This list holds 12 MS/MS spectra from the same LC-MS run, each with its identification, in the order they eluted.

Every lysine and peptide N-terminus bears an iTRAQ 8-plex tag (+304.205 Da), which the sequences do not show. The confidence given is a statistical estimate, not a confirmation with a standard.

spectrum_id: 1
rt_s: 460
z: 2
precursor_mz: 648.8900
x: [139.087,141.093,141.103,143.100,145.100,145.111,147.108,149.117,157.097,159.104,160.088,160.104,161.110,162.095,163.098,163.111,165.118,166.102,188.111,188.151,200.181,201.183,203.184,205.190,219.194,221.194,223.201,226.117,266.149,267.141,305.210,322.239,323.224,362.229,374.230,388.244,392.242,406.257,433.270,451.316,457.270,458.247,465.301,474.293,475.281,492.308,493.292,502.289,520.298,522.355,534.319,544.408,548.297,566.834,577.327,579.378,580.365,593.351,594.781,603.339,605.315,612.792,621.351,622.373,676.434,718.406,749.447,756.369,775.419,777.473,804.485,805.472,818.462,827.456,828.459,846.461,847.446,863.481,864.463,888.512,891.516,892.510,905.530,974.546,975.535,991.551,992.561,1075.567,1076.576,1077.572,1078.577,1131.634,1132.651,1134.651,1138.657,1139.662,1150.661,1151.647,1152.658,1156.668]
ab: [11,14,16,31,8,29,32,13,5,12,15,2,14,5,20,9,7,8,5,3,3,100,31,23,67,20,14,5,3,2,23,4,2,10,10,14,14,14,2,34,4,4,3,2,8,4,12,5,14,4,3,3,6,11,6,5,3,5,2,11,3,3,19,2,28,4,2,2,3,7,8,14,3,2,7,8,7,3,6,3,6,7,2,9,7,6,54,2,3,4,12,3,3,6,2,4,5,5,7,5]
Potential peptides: {"SQTPGAK": 0.99}
Modifications: only the fixed ones | Theoretical neutral mass: 1295.7659 Da | Bonds covered: 6 of 6 | Stretches of unproven order: none
Fragment ions:
- y(1) +K, 451.316
- y(2) +A, 522.355
- y(3) +G, 579.378
- y(4) +P, 676.434
- y(5) +T, 777.473
- y(6) +Q, 905.530
- b(1) +S, 392.242
- b(2) +Q, 520.298
- b(3) +T, 621.351
- b(4) +P, 718.406
- b(5) +G, 775.419
- b(6) +A, 846.461
- y(6)-NH3, 888.512
- b(2)-H2O, 502.289
- b(3)-H2O, 603.339
- b(6)-H2O, 828.459
- a(2), 492.308
- a(3), 593.351
- a(6), 818.462
- whole tag, 305.210

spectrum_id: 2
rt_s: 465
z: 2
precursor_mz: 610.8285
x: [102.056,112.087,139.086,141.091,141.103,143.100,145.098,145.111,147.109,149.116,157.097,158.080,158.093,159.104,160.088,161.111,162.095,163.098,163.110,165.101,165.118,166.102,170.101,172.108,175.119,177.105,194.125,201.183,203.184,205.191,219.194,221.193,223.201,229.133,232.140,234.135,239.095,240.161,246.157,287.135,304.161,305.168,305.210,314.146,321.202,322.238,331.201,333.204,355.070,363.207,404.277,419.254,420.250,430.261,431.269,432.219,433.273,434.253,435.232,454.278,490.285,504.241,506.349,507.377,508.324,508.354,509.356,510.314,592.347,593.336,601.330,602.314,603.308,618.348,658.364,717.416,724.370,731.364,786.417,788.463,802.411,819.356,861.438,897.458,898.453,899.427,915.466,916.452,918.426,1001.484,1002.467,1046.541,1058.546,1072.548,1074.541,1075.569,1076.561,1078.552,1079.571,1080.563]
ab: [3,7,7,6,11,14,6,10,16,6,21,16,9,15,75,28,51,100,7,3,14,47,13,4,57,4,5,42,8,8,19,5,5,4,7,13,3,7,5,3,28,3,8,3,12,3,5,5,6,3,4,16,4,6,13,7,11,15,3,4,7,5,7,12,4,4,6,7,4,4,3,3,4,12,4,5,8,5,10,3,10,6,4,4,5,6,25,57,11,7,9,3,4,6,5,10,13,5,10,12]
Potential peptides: {"NAQVAEER": 0.90}
Modifications: only the fixed ones | Theoretical neutral mass: 1219.6464 Da | Bonds covered: 7 of 7 | Stretches of unproven order: none
Fragment ions:
- y(1) +R, 175.119
- y(2) +E, 304.161
- y(4) +AE, 504.241
- y(5) +V, 603.308
- y(6) +Q, 731.364
- y(7) +A, 802.411
- b(1) +N, 419.254
- b(2) +A, 490.285
- b(3) +Q, 618.348
- b(4) +V, 717.416
- b(5) +A, 788.463
- b(7) +EE, 1046.541
- y(1)-NH3, 158.093
- y(2)-NH3, 287.135
- b(3)-NH3, 601.330
- p-NH3(2+), 602.314
- imm(E), 102.056
- imm(R-NH3), 112.087
- whole tag, 305.210

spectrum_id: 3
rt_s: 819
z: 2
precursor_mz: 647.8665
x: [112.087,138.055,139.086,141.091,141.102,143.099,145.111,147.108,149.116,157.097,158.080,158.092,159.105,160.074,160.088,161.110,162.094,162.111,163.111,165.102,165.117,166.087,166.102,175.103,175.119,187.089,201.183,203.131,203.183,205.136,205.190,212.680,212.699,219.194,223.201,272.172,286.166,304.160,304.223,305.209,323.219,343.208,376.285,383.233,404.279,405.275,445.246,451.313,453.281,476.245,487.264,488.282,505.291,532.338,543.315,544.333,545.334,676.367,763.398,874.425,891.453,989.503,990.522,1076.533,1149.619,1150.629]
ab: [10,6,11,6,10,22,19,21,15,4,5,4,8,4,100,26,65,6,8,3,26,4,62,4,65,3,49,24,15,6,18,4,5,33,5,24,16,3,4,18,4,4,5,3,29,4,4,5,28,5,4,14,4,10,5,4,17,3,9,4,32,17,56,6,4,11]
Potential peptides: {"VQSSLATER": 0.99}
Modifications: only the fixed ones | Theoretical neutral mass: 1293.7195 Da | Bonds covered: 6 of 8 | Stretches of unproven order: S4-L5, A6-T7
Fragment ions:
- y(1) +R, 175.119
- y(2) +E, 304.160
- y(4) +AT, 476.245
- y(6) +SL, 676.367
- y(7) +S, 763.398
- y(8) +Q, 891.453
- b(1) +V, 404.279
- b(2) +Q, 532.338
- y(1)-NH3, 158.092
- y(5)-H2O(2+), 286.166
- y(8)-NH3, 874.425
- a(1), 376.285
- imm(R-NH3), 112.087

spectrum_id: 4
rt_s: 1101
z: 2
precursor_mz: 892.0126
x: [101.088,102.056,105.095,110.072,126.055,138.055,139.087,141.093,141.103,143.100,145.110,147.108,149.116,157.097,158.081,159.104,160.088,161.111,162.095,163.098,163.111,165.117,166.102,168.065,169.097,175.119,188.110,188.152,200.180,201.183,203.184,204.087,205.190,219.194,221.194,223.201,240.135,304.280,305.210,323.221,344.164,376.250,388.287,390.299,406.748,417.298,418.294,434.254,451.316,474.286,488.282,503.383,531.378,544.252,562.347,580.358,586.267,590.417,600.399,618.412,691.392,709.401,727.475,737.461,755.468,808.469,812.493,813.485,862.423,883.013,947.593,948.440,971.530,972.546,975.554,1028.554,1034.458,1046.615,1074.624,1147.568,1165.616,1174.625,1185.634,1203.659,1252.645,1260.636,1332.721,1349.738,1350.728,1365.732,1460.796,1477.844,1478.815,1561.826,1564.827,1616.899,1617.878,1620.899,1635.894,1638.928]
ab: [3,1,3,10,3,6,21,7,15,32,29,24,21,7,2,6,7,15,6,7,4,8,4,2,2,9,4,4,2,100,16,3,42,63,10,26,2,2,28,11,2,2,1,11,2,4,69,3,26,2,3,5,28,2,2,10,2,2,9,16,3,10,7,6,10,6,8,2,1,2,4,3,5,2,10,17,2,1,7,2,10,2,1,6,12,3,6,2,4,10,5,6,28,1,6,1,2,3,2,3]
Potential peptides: {"LLSHGYVEEK": 0.99}
Modifications: only the fixed ones | Theoretical neutral mass: 1782.0137 Da | Bonds covered: 9 of 9 | Stretches of unproven order: none
Fragment ions:
- y(1) +K, 451.316
- y(2) +E, 580.358
- y(3) +E, 709.401
- y(4) +V, 808.469
- y(5) +Y, 971.530
- y(6) +G, 1028.554
- y(7) +H, 1165.616
- y(8) +S, 1252.645
- y(9) +L, 1365.732
- b(1) +L, 418.294
- b(2) +L, 531.378
- b(3) +S, 618.412
- b(4) +H, 755.468
- b(5) +G, 812.493
- b(5)(2+), 406.748
- b(6) +Y, 975.554
- b(6)(2+), 488.282
- b(7) +V, 1074.624
- b(8) +E, 1203.659
- b(9) +E, 1332.721
- y(2)-H2O, 562.347
- y(3)-H2O, 691.392
- b(3)-H2O, 600.399
- b(4)-H2O, 737.461
- a(1), 390.299
- a(2), 503.383
- a(3), 590.417
- a(4), 727.475
- p-H2O(2+), 883.013
- imm(E), 102.056
- imm(H), 110.072
- whole tag, 305.210

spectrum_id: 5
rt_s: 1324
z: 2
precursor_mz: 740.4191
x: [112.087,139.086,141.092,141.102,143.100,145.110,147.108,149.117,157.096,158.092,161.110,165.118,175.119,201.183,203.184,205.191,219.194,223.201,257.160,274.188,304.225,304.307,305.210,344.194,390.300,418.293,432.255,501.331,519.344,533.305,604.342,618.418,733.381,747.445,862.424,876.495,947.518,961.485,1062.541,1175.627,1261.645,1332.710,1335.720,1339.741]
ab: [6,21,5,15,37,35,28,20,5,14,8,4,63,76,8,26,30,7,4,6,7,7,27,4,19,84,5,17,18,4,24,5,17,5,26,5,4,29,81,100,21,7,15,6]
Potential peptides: {"LTVEEATASVR": 0.99}
Modifications: only the fixed ones | Theoretical neutral mass: 1478.8247 Da | Bonds covered: 9 of 10 | Stretches of unproven order: A8-S9
Fragment ions:
- y(1) +R, 175.119
- y(2) +V, 274.188
- y(4) +AS, 432.255
- y(5) +T, 533.305
- y(6) +A, 604.342
- y(7) +E, 733.381
- y(8) +E, 862.424
- y(9) +V, 961.485
- y(10) +T, 1062.541
- b(1) +L, 418.293
- b(2) +T, 519.344
- b(3) +V, 618.418
- b(4) +E, 747.445
- b(5) +E, 876.495
- b(6) +A, 947.518
- y(1)-NH3, 158.092
- y(2)-NH3, 257.160
- y(3)-NH3, 344.194
- b(2)-H2O, 501.331
- a(1), 390.300
- imm(R-NH3), 112.087
- whole tag, 305.210

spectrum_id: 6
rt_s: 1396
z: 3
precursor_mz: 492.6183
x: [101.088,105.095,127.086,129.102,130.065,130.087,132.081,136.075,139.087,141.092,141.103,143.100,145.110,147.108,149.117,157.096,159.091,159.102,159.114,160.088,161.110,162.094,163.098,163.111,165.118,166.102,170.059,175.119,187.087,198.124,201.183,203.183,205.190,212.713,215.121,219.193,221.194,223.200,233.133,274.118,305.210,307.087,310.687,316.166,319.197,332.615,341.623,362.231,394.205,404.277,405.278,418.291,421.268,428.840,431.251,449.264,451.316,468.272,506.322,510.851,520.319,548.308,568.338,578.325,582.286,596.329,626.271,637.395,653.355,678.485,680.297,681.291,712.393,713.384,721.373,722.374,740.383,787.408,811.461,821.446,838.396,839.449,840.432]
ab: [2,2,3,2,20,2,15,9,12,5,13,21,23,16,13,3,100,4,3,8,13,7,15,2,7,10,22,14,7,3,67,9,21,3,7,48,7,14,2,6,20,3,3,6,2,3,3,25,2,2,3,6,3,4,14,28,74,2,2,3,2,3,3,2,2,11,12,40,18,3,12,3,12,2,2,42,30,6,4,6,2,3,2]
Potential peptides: {"GSFGSVWK": 0.99}
Modifications: only the fixed ones | Theoretical neutral mass: 1474.8394 Da | Bonds covered: 7 of 7 | Stretches of unproven order: none
Fragment ions:
- y(1) +K, 451.316
- y(2) +W, 637.395
- y(2)(2+), 319.197
- b(1) +G, 362.231
- b(2) +S, 449.264
- b(3) +F, 596.329
- b(4) +G, 653.355
- b(5) +S, 740.383
- b(6) +V, 839.449
- y(2)-NH3(2+), 310.687
- b(2)-H2O, 431.251
- b(3)-H2O, 578.325
- b(5)-H2O, 722.374
- b(6)-H2O, 821.446
- a(2), 421.268
- a(3), 568.338
- a(5), 712.393
- a(6), 811.461
- imm(W), 159.091
- whole tag, 305.210

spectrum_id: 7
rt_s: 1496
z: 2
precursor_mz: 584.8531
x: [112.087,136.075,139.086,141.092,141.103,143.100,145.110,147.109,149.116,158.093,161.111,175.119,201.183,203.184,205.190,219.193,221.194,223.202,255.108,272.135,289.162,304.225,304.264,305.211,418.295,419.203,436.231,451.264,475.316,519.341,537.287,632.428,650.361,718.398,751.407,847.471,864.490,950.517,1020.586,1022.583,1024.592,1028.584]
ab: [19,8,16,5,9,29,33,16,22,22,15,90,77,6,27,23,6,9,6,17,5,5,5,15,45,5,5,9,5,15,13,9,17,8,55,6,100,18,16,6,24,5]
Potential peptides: {"LTLTFNR": 0.99}
Modifications: only the fixed ones | Theoretical neutral mass: 1167.6919 Da | Bonds covered: 6 of 6 | Stretches of unproven order: none
Fragment ions:
- y(1) +R, 175.119
- y(2) +N, 289.162
- y(3) +F, 436.231
- y(5) +LT, 650.361
- y(6) +T, 751.407
- b(1) +L, 418.295
- b(2) +T, 519.341
- b(3) +L, 632.428
- y(1)-NH3, 158.093
- y(2)-NH3, 272.135
- y(3)-NH3, 419.203
- imm(R-NH3), 112.087
- whole tag, 305.211

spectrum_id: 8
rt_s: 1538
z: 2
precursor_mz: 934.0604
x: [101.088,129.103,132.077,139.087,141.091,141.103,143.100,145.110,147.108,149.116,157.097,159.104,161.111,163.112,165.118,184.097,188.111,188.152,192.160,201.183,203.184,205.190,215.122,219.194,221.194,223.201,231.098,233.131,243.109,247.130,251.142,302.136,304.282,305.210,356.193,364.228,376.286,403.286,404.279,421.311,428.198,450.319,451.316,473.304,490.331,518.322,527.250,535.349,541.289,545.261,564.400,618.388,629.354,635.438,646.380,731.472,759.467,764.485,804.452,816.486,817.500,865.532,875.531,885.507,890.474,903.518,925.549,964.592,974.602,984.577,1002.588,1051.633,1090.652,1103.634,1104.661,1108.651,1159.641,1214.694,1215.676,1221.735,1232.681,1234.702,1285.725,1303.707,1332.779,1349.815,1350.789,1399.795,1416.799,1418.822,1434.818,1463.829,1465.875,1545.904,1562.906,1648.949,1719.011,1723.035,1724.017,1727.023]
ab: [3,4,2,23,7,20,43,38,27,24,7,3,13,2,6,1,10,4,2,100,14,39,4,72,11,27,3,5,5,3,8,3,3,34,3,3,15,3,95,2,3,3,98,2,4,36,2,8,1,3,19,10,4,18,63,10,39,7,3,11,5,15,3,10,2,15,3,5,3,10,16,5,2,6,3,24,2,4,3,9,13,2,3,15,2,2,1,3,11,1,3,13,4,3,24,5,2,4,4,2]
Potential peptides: {"VNQIGSVTEAIK": 0.99}
Modifications: only the fixed ones | Theoretical neutral mass: 1866.1036 Da | Bonds covered: 11 of 11 | Stretches of unproven order: none
Fragment ions:
- y(1) +K, 451.316
- y(2) +I, 564.400
- y(3) +A, 635.438
- y(4) +E, 764.485
- y(5) +T, 865.532
- y(6) +V, 964.592
- y(7) +S, 1051.633
- y(8) +G, 1108.651
- y(9) +I, 1221.735
- y(11) +NQ, 1463.829
- b(1) +V, 404.279
- b(2) +N, 518.322
- b(3) +Q, 646.380
- b(4) +I, 759.467
- b(5) +G, 816.486
- b(6) +S, 903.518
- b(7) +V, 1002.588
- b(8) +T, 1103.634
- b(9) +E, 1232.681
- b(10) +A, 1303.707
- b(11) +I, 1416.799
- y(8)-H2O, 1090.652
- y(10)-NH3, 1332.779
- b(3)-NH3, 629.354
- b(6)-H2O, 885.507
- b(7)-H2O, 984.577
- a(1), 376.286
- a(2), 490.331
- a(3), 618.388
- a(4), 731.472
- p-NH3(2+), 925.549
- internal TE, 231.098
- internal NQ, 243.109
- internal TEA, 302.136
- internal NQI, 356.193
- whole tag, 305.210

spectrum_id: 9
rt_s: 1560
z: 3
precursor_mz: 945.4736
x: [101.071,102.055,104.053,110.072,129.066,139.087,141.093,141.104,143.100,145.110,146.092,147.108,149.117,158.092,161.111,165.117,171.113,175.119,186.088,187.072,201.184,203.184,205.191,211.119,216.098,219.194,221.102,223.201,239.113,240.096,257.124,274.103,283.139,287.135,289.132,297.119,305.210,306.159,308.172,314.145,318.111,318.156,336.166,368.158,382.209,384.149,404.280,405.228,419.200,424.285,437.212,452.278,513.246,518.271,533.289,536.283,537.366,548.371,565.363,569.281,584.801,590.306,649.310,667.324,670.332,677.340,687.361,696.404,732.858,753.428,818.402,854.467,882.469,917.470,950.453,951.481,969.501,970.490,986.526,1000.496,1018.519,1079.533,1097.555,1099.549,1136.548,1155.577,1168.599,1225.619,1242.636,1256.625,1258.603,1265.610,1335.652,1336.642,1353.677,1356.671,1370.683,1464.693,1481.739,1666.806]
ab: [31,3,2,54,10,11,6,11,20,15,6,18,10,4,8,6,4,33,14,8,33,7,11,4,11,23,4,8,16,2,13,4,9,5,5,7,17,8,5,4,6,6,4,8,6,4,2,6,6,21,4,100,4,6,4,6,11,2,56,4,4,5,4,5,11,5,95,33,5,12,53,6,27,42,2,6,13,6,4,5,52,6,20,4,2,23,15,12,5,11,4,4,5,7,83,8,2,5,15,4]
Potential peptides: {"FIMGESQAGQQPTHTVMPGQVMR": 0.99}
Modifications: only the fixed ones | Theoretical neutral mass: 2833.3980 Da | Bonds covered: 22 of 22 | Stretches of unproven order: none
Fragment ions:
- y(1) +R, 175.119
- y(2) +M, 306.159
- y(3) +V, 405.228
- y(4) +Q, 533.289
- y(5) +G, 590.306
- y(6) +P, 687.361
- y(7) +M, 818.402
- y(8) +V, 917.470
- y(9) +T, 1018.519
- y(10) +H, 1155.577
- y(11) +T, 1256.625
- y(12)(2+) +P, 677.340
- y(15) +GQQ, 1666.806
- b(1) +F, 452.278
- b(2) +I, 565.363
- b(3) +M, 696.404
- b(4) +G, 753.428
- b(5) +E, 882.469
- b(6) +S, 969.501
- b(7) +Q, 1097.555
- b(8) +A, 1168.599
- b(9) +G, 1225.619
- b(10) +Q, 1353.677
- b(11) +Q, 1481.739
- y(1)-NH3, 158.092
- y(2)-NH3, 289.132
- y(6)-NH3, 670.332
- y(10)-H2O(2+), 569.281
- y(13)-NH3(2+), 732.858
- b(10)-NH3, 1336.642
- a(1), 424.285
- a(2), 537.366
- internal AG, 129.066
- internal GQ, 186.088
- internal GE, 187.072
- internal TH-CO, 211.119
- internal SQ, 216.098
- internal TH-H2O, 221.102
- internal TH, 239.113
- internal QQ, 257.124
- internal GES, 274.103
- internal PGQ, 283.139
- internal SQA, 287.135
- internal GQQ, 314.145
- internal MGE, 318.111
- internal PTH-H2O, 318.156
- internal PTH, 336.166
- internal PGQV, 382.209
- internal PTHT, 437.212
- internal PGQVM, 513.246
- internal PTHTV, 536.283
- internal PTHTVM, 667.324
- imm(Q), 101.071
- imm(E), 102.055
- imm(M), 104.053
- imm(H), 110.072
- whole tag, 305.210

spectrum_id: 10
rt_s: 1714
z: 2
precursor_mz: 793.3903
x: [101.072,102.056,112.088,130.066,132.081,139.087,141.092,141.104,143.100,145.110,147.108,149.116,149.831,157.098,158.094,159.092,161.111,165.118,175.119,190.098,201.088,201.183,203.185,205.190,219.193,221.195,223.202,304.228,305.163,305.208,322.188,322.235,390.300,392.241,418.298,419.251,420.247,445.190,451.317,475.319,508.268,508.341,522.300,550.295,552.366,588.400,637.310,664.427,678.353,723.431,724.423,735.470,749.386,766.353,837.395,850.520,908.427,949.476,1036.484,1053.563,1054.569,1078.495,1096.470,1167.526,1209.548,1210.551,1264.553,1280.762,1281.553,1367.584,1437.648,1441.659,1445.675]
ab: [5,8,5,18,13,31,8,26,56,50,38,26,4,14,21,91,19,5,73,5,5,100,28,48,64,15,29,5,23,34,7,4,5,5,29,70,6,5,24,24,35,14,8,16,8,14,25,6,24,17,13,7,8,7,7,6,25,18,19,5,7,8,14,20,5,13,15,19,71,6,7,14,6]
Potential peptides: {"NMQAAEEWFR": 0.99}
Modifications: only the fixed ones | Theoretical neutral mass: 1584.7662 Da | Bonds covered: 9 of 9 | Stretches of unproven order: none
Fragment ions:
- y(1) +R, 175.119
- y(2) +F, 322.188
- y(3) +W, 508.268
- y(4) +E, 637.310
- y(5) +E, 766.353
- y(6) +A, 837.395
- y(7) +A, 908.427
- y(8) +Q, 1036.484
- y(9) +M, 1167.526
- b(1) +N, 419.251
- b(2) +M, 550.295
- b(3) +Q, 678.353
- b(4) +A, 749.386
- b(6) +AE, 949.476
- y(1)-NH3, 158.094
- y(2)-NH3, 305.163
- a(2), 522.300
- imm(Q), 101.072
- imm(E), 102.056
- imm(R-NH3), 112.088
- imm(W), 159.092

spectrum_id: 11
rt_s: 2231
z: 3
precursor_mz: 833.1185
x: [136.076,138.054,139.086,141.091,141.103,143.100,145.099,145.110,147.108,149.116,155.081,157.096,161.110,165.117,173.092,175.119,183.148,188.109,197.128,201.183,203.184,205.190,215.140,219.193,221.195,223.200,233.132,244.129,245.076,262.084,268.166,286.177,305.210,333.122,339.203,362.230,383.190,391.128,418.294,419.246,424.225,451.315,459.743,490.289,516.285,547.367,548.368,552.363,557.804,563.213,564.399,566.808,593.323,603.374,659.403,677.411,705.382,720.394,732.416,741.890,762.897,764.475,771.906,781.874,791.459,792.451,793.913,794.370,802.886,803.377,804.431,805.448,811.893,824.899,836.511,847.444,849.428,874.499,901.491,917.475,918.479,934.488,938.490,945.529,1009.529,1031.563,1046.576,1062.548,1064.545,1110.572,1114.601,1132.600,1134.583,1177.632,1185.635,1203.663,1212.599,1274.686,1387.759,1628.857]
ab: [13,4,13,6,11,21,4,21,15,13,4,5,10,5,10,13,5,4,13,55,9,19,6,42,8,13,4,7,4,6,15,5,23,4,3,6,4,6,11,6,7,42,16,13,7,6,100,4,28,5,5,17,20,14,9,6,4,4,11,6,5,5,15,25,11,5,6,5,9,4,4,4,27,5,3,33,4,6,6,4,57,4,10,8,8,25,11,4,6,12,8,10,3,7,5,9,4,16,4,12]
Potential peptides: {"GGALEDAITAAITAM(ox)NEPK": 0.99}
Modifications: oxidation on M15 | Theoretical neutral mass: 2496.3355 Da | Bonds covered: 16 of 18 | Stretches of unproven order: G2-A3
Fragment ions:
- y(1) +K, 451.315
- y(2) +P, 548.368
- y(3) +E, 677.411
- y(4) +N, 791.459
- y(5) +M(ox), 938.490
- y(6) +A, 1009.529
- y(7) +T, 1110.572
- b(1) +G, 362.230
- b(3) +GA, 490.289
- b(4) +L, 603.374
- b(5) +E, 732.416
- b(6) +D, 847.444
- b(7) +A, 918.479
- b(8) +I, 1031.563
- b(9) +T, 1132.600
- b(11) +AA, 1274.686
- b(12) +I, 1387.759
- y(3)-H2O, 659.403
- y(6)-CH4SO, 945.529
- y(7)-CH4SO, 1046.576
- b(9)-H2O, 1114.601
- b(10)-H2O, 1185.635
- internal TAA, 244.129
- internal AIT-H2O, 268.166
- internal AIT, 286.177
- internal AM(ox)N, 333.122
- internal M(ox)NE, 391.128
- whole tag, 305.210

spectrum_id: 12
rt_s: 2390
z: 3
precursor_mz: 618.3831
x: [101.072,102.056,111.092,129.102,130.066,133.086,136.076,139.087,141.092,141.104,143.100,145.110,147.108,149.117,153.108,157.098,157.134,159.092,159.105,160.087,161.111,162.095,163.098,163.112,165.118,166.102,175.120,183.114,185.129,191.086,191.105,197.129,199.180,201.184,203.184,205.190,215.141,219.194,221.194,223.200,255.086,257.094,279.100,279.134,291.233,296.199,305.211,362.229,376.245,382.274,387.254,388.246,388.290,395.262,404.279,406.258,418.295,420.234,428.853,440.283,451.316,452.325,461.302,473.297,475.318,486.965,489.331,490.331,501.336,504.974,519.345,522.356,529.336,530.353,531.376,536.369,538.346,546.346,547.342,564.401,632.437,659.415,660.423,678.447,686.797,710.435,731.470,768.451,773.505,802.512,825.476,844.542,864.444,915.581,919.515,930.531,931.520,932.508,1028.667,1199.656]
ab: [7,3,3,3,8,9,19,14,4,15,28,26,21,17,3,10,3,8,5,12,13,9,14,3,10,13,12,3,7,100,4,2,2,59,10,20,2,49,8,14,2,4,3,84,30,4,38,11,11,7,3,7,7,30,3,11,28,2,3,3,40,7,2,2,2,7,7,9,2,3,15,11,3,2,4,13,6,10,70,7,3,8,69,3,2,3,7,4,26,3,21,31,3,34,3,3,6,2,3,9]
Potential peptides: {"LEILAAIGGKPY": 0.99}
Modifications: only the fixed ones | Theoretical neutral mass: 1852.1283 Da | Bonds covered: 9 of 11 | Stretches of unproven order: G9-K10, P11-Y12
Fragment ions:
- y(2) +PY, 279.134
- y(4) +GK, 768.451
- y(5) +G, 825.476
- b(1) +L, 418.295
- b(2) +E, 547.342
- b(3) +I, 660.423
- b(4) +L, 773.505
- b(5) +A, 844.542
- b(6) +A, 915.581
- b(7) +I, 1028.667
- a(2), 519.345
- imm(E), 102.056
- imm(Y), 136.076
- whole tag, 305.211

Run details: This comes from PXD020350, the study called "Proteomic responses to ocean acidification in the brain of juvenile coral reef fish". Sample from Acanthochromis polyacanthus. Conditions of this sample: material: whole brain; time: juvenile, 5 weeks old; extract: protein, tryptic peptides, SCX fractionated; mixed channels: control and elevated CO2 (short-term, long-term, inter-generational) for sensitive and tolerant parental phenotypes. Enzyme used for proteolysis: trypsin. Data acquired on Q Exactive HF.